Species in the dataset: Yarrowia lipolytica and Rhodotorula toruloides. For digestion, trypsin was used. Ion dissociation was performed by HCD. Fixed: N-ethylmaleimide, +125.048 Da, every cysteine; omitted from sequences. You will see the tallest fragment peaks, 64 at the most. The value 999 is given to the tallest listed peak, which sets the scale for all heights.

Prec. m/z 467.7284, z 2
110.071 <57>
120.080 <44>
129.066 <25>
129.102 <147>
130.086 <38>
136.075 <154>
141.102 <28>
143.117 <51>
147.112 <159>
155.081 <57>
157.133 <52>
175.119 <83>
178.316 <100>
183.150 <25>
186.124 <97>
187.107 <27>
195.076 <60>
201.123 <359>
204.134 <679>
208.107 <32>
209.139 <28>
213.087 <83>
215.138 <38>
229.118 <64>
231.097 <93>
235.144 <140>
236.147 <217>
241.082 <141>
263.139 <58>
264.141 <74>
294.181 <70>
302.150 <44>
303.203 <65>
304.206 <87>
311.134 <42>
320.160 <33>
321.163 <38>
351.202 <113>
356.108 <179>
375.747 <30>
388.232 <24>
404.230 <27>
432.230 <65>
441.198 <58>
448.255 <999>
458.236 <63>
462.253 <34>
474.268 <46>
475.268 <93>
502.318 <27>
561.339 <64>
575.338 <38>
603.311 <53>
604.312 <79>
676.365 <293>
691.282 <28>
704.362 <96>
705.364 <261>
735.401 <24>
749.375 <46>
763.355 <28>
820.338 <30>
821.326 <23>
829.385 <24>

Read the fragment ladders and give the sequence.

The neutral mass is 933.442 Da for the 2+ precursor at m/z 467.7284.

The y-ion series, read from the C-terminus, with a start of 19.018 (water plus a proton):
y1 147.112: +128.094 = K
y2 294.181: +147.069 = F
y3 351.202: +57.021 = G
y4 448.255: +97.053 = P
y5 561.339: +113.084 = L/I
y6 676.365: +115.026 = D
Step from the last y ion to MH+: 258.08 = a mass that would fit E + E

These steps get as far as [258.08]DLPGFK, leaving the gaps open. Each L may be isoleucine.

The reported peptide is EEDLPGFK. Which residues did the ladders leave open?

258.08 Da is EE, whose residues add up to 258.085.
Its calculated mass is 933.444 Da, and the precursor gives 933.442.

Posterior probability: 99%
Interpreted peaks:
147.112: y1
294.181: y2
351.202: y3
448.255: y4
561.339: y5
676.365: y6
129.102: y1-H2O
130.086: y1-NH3
241.082: b2-H2O
356.108: b3-H2O
231.097: a2
302.150: int(PGF)
120.080: Imm-F